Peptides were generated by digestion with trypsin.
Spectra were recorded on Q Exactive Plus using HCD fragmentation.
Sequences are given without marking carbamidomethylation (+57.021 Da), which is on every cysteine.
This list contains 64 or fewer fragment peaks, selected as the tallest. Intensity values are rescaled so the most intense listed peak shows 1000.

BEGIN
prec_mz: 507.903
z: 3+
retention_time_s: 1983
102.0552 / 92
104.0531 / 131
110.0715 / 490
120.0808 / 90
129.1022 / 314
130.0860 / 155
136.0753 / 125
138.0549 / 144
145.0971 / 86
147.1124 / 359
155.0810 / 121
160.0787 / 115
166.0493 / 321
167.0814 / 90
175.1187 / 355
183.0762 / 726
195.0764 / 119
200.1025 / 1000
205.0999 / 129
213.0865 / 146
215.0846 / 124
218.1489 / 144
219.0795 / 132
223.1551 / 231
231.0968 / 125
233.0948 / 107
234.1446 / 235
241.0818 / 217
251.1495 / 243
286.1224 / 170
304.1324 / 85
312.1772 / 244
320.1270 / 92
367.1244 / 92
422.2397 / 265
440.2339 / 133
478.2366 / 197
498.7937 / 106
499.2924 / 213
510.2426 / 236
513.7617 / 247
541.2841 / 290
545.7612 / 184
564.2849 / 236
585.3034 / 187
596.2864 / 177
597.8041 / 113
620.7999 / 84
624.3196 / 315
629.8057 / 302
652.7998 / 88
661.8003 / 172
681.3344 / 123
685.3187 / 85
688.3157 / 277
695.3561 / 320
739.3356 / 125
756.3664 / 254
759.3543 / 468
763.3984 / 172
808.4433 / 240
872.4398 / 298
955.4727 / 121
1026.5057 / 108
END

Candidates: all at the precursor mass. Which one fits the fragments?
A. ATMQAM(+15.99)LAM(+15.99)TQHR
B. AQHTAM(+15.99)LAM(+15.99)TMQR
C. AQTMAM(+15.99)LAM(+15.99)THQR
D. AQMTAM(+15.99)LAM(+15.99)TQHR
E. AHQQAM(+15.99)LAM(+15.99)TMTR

D: AQMTAM(+15.99)LAM(+15.99)TQHR. Matching the b and y ions to the spectrum gives 10 for A, 3 for B, 10 for C, 12 for D and 1 for E.

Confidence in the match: 0.99
Labelled peaks:
175.12 y1
312.18 y2
440.23 y3
541.28 y4
688.32 y5
759.35 y6
872.44 y7
510.24 y8^2
545.76 y9^2
596.29 y10^2
661.80 y11^2
200.10 b2
624.32 y5-CH4SO
695.36 y6-CH4SO
808.44 y7-CH4SO
955.47 y8-CH4SO
513.76 y9-CH4SO^2
564.28 y10-CH4SO^2
629.81 y11-CH4SO^2
652.80 y11-H2O^2
183.08 b2-NH3
286.12 internal-MTA-H2O
304.13 internal-MTA
320.13 internal-TAM(+15.99)
104.05 M immonium
110.07 H immonium